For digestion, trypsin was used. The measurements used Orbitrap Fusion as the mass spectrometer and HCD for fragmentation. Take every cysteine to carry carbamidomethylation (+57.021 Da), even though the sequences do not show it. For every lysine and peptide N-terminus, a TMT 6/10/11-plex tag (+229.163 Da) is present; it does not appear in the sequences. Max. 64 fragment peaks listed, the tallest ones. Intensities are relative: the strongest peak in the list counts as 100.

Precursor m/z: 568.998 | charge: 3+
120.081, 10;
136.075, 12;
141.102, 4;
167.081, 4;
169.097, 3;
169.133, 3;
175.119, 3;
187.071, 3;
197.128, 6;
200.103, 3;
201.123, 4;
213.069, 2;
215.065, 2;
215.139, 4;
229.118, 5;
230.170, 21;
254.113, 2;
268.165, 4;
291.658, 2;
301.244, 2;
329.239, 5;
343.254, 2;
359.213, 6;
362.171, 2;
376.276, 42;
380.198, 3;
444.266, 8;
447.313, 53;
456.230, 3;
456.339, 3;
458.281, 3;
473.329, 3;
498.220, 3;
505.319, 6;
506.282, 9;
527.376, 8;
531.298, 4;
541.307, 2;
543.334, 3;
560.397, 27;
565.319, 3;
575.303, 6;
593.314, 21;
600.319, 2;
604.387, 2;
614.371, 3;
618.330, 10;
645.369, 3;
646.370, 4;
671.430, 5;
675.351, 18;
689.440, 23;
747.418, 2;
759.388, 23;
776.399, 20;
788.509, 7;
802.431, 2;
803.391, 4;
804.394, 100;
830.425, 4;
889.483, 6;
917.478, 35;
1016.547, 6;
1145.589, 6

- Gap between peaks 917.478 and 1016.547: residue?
  The gap equals 99.069 and corresponds to valine (V), which has a residue mass of 99.068.

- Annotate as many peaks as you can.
  376.276  y1 +K
447.313  y2 +A
560.397  y3 +L
689.440  y4 +E
788.509  y5 +V
329.239  b1 +V
444.266  b2 +D
531.298  b3 +S
618.330  b4 +S
675.351  b5 +G
804.394  b6 +E
917.478  b7 +I
1016.547  b8 +V
1145.589  b9 +E
671.430  y4-H2O
600.319  b4-H2O
301.244  a1
776.399  a6
889.483  a7
187.071  internal-GE
201.123  internal-VE-CO
229.118  internal-VE
230.170  cleaved tag

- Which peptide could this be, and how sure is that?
  VDSSGEIVELAK (prob. 99%)

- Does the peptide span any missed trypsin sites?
  None were missed.

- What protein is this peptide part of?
  MYG1 exonuclease (Myg1, Q641W2), residues 256 to 267.